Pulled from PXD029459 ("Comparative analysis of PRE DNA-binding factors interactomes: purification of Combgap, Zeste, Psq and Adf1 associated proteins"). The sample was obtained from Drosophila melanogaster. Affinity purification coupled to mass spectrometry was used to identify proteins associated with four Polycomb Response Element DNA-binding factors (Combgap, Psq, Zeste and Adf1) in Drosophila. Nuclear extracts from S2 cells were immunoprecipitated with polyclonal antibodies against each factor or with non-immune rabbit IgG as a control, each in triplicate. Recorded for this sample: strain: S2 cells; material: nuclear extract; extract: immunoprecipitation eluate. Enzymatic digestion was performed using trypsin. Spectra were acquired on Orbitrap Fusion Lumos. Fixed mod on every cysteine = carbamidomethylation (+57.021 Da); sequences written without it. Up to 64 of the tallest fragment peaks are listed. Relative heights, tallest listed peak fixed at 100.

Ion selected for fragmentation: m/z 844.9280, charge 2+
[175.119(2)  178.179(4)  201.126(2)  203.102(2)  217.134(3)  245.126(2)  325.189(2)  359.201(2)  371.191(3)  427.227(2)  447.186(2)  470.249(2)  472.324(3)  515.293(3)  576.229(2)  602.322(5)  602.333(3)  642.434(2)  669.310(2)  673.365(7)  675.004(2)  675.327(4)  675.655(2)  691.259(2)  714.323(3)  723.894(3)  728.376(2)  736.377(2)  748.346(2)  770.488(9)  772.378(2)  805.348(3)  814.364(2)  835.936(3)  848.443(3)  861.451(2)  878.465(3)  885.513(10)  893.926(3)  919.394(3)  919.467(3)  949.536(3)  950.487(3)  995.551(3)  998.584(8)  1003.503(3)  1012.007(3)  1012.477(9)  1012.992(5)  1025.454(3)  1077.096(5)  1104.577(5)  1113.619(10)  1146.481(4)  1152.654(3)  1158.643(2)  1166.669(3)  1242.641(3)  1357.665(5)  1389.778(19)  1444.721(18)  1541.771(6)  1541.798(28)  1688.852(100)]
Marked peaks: 175.119 (y1 +R) | 472.324 (y4 +ALL) | 642.434 (y6 +AV) | 770.488 (y8 +GA) | 885.513 (y9 +N(deam)) | 998.584 (y10 +L) | 1113.619 (y11 +D) | 1444.721 (y14 +SDE) | 1541.771 (y15 +P) | 245.126 (b2 +FP) | 447.186 (b4 +SD) | 576.229 (b5 +E) | 691.259 (b6 +D) | 217.134 (a2) | 835.936 (prec-H2O++) | 1688.852 (prec)
ID: FPSDEDLN(deam)GAAVALLR (prob. 99%)
Formula: C74H117N19O26 | Calculated monoisotopic mass: 1687.8417 Da | Mass error: -0.2 ppm | Intensity explained: 49% | Bond coverage: 10 of 15 | Observed mass: 1687.841 Da | Order not shown by the fragments: S3-D4, G9-A10, A11-V12, A13-L15